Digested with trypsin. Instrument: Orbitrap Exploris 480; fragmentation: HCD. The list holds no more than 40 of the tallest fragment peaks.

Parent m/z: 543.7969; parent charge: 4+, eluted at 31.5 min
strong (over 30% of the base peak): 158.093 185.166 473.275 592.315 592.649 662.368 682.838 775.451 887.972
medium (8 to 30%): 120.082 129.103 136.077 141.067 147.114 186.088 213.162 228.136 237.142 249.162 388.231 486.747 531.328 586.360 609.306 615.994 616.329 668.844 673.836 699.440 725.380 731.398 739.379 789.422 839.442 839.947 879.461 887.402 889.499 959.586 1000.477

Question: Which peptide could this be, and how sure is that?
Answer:
1. VLNAPTDNKEMAIIMDRIK | very strong

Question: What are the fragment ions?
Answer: y1-H2O = 129.103, y1 = 147.114, int. NA-CO = 158.093, a2 = 185.166, int. NA = 186.088, b2 = 213.162, int. LN = 228.136, y6 2+ = 388.231, y4 = 531.328, y15 3+ = 592.315, y15 3+ iso1 = 592.649, y16 3+ = 615.994, y16 3+ iso1 = 616.329, y5 = 662.368, y12 2+ = 731.398, y6 = 775.451, y14 2+ = 839.442, y14 2+ iso1 = 839.947, y15-NH3 2+ = 879.461, y15 2+ = 887.972, y8 = 959.586

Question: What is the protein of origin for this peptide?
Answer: Adenosylhomocysteinase (ahcY, A0A4P6HHK5, Solidesulfovibrio carbinolicus), residues 158 to 176.

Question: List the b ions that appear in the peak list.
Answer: b2.